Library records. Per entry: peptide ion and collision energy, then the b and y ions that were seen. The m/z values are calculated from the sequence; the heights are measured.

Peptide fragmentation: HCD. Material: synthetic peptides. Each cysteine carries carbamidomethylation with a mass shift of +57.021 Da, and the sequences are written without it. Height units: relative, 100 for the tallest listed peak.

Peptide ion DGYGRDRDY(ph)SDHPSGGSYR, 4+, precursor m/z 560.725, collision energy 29
175.119 | 3 = y1
362.175 | 100 = y7^2
410.688 | 1 = b7^2
430.704 | 3 = y8^2
468.202 | 5 = b8^2
482.236 | 2 = y4
506.520 | 5 = b12^3
526.211 | 4 = y13^3
539.257 | 31 = y5
549.242 | 3 = b5
567.881 | 7 = b14^3
626.289 | 43 = y6
633.233 | 8 = b10^2
635.594 | 5 = y16^3
653.248 | 3 = y11^2
664.269 | 3 = b6
689.948 | 1 = y17^3
690.746 | 43 = b11^2
723.342 | 14 = y7
759.276 | 57 = b12^2
1380.485 | 3 = b11

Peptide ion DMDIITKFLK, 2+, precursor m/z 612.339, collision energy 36
147.113 | 21 = y1
247.075 | 45 = b2
260.197 | 10 = y2
362.102 | 100 = b3
375.250 | 3 = y6^2
407.265 | 28 = y3
431.792 | 3 = y7^2
475.186 | 13 = b4
489.305 | 5 = y8^2
535.360 | 16 = y4
554.825 | 1 = y9^2
588.270 | 3 = b5
636.408 | 45 = y5
689.317 | 2 = b6
749.492 | 64 = y6
862.576 | 20 = y7
964.481 | 5 = b8
977.603 | 36 = y8
1077.565 | 1 = b9

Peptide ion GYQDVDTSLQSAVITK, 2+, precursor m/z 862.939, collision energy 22
147.113 | 8 = y1
221.092 | 8 = b2
248.160 | 26 = y2
349.151 | 17 = b3
361.245 | 39 = y3
460.313 | 16 = y4
464.178 | 27 = b4
531.350 | 7 = y5
563.246 | 48 = b5
618.382 | 22 = y6
678.273 | 14 = b6
746.441 | 23 = y7
752.896 | 41 = y14^2
779.321 | 17 = b7
834.428 | 4 = y15^2
859.525 | 21 = y8
866.353 | 9 = b8
946.557 | 33 = y9
979.437 | 6 = b9
1047.604 | 29 = y10
1107.495 | 9 = b10
1162.631 | 100 = y11
1194.527 | 3 = b11
1261.700 | 18 = y12
1265.564 | 7 = b12
1364.633 | 16 = b13
1376.727 | 34 = y13
1477.717 | 11 = b14
1578.765 | 4 = b15

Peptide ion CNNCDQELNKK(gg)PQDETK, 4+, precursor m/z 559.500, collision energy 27
147.113 | 17 = y1
248.160 | 44 = y2
275.081 | 26 = b2
359.174 | 15 = y6^2
389.124 | 17 = b3
438.905 | 26 = y10^3
544.291 | 31 = y8^2
549.154 | 14 = b4
601.312 | 89 = y9^2
616.292 | 16 = y14^3
654.306 | 41 = y15^3
657.854 | 100 = y10^2
664.181 | 34 = b5
717.341 | 71 = y6
722.376 | 87 = y11^2
786.405 | 15 = y12^2
792.240 | 21 = b6
921.283 | 27 = b7

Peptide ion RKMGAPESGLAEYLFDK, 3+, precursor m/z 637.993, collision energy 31
147.113 | 27 = y1
262.140 | 45 = y2
272.655 | 9 = b5^2
285.203 | 3 = b2
321.181 | 31 = b6^2
385.703 | 61 = b7^2
409.208 | 70 = y3
416.244 | 4 = b3
429.219 | 35 = b8^2
443.221 | 3 = y7^2
457.729 | 73 = b9^2
473.265 | 7 = b4
499.763 | 3 = y8^2
514.271 | 48 = b10^2
522.292 | 35 = y4
544.302 | 87 = b5
549.790 | 22 = b11^2
571.790 | 1 = y10^2
614.311 | 24 = b12^2
684.838 | 19 = y12^2
685.356 | 61 = y5
695.843 | 12 = b13^2
752.385 | 7 = b14^2
770.398 | 26 = b7
814.398 | 50 = y6
825.919 | 2 = b15^2
857.430 | 8 = b8
883.433 | 2 = b16^2
885.435 | 100 = y7
914.451 | 34 = b9
998.519 | 13 = y8
1055.541 | 26 = y9
1098.572 | 2 = b11
1142.573 | 34 = y10
1227.615 | 2 = b12
1271.615 | 8 = y11
1368.668 | 2 = y12
1390.678 | 1 = b13

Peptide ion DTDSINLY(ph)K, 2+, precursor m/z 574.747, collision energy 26
147.113 | 7 = y1
217.082 | 49 = b2
332.109 | 15 = b3
365.680 | 1 = y5^2
390.142 | 35 = y2
419.141 | 22 = b4
466.710 | 4 = y7^2
503.227 | 26 = y3
517.234 | 8 = y8^2
532.225 | 3 = b5
617.269 | 95 = y4
646.268 | 2 = b6
730.354 | 39 = y5
759.352 | 2 = b7
817.386 | 63 = y6
932.412 | 100 = y7

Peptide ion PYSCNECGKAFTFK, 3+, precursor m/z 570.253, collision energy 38
147.113 | 100 = y1
261.123 | 56 = b2
294.181 | 82 = y2
348.155 | 24 = b3
371.218 | 3 = y6^2
395.229 | 61 = y3
479.744 | 9 = y8^2
508.186 | 14 = b4
542.297 | 48 = y4
544.266 | 5 = y9^2
601.287 | 11 = y10^2
613.334 | 77 = y5
622.229 | 11 = b5
681.302 | 20 = y11^2
724.818 | 24 = y12^2
741.429 | 14 = y6
751.272 | 13 = b6
798.451 | 51 = y7
806.350 | 10 = y13^2
911.302 | 3 = b7
958.482 | 45 = y8
968.324 | 5 = b8
1087.524 | 17 = y9
1096.419 | 2 = b9
1201.567 | 22 = y10
1361.598 | 4 = y11
1448.630 | 2 = y12

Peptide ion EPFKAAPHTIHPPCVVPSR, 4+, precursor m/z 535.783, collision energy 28
175.119 | 4 = y1
180.106 | 1 = y3^2
359.204 | 32 = y3
407.716 | 13 = y7^2
456.242 | 100 = y8^2
458.272 | 10 = y4
467.247 | 5 = y12^3
499.598 | 13 = y13^3
523.277 | 10 = y14^3
524.771 | 5 = y9^2
546.956 | 12 = y15^3
557.341 | 9 = y5
581.313 | 4 = y10^2
589.654 | 6 = y16^3
615.325 | 3 = b11^2
631.837 | 22 = y11^2
638.677 | 11 = y17^3
700.367 | 9 = y12^2
717.371 | 6 = y6
748.893 | 6 = y13^2
784.412 | 3 = y14^2
814.424 | 8 = y7
819.930 | 3 = y15^2
911.477 | 11 = y8

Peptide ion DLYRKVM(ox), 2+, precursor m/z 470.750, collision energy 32
166.053 | 95 = y1
229.118 | 27 = b2
265.122 | 20 = y2
356.694 | 38 = y5^2
388.227 | 50 = b6^2
392.182 | 2 = b3
393.217 | 10 = y3
413.236 | 90 = y6^2
548.283 | 18 = b4
549.318 | 25 = y4
676.378 | 100 = b5
712.381 | 90 = y5
775.446 | 43 = b6
825.465 | 2 = y6

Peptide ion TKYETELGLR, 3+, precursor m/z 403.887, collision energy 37
175.119 | 58 = y1
230.150 | 13 = b2
288.203 | 12 = y2
345.224 | 100 = y3
393.213 | 8 = b3
458.309 | 58 = y4
522.256 | 6 = b4
587.351 | 10 = y5
623.304 | 3 = b5
688.399 | 3 = y6
817.441 | 2 = y7